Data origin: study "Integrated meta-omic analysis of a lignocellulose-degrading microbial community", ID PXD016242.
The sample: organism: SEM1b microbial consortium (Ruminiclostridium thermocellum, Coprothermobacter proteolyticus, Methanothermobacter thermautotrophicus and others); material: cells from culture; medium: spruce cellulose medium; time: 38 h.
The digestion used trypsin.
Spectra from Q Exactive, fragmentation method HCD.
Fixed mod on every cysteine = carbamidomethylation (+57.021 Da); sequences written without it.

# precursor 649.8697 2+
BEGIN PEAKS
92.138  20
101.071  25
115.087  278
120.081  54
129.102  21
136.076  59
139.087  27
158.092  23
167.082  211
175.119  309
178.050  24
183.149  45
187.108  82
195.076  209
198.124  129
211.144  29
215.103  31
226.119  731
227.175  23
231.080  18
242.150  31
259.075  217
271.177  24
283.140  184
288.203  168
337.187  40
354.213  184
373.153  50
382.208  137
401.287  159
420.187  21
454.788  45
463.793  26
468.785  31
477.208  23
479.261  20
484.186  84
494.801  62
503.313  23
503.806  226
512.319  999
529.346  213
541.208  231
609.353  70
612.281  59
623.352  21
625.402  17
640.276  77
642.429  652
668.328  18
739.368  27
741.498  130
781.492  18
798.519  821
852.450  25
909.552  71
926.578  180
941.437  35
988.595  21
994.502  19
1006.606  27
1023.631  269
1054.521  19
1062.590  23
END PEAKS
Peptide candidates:
* QM(ox)PQGVLQLLR, very strong, 99%
Modifications: oxidation on M2; Molecular formula: C56H99N17O16S; Calculated monoisotopic mass: 1297.7176 Da; Error: +5.5 ppm; Matched intensity: 77%; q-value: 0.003; Source protein: Flagellin (fla, L7VMT1); Protein's organism: Thermoclostridium stercorarium; Neutral mass: 1297.725 Da; Peptide ends: one end was not made by the enzyme; Residues the ladder does not order: Q1-M2
Fragment annotation: 512.32 y9++, 798.52 y7, 226.12 int(PQ), 642.43 y5, 175.12 y1, 1023.63 y9, 541.21 b5-NH3, 503.81 y9-NH3++, 259.08 b2-NH3, 529.35 y4, 283.14 int(PQG), 926.58 y8, 288.20 y2, 401.29 y3, 382.21 int(PQGV), 741.50 y6, 198.12 int(PQ-CO), 484.19 b4-NH3, 640.28 b6-NH3, 909.55 y8-NH3, 373.15 b3, 242.15 int(LQ), 1006.61 y9-NH3, 463.79 y8++, 101.07 a1, 271.18 y2-NH3, 158.09 y1-NH3, 227.18 int(LL), 623.35 int(PQGVLQ), 994.50 b9-NH3, 781.49 y7-NH3, 625.40 y5-NH3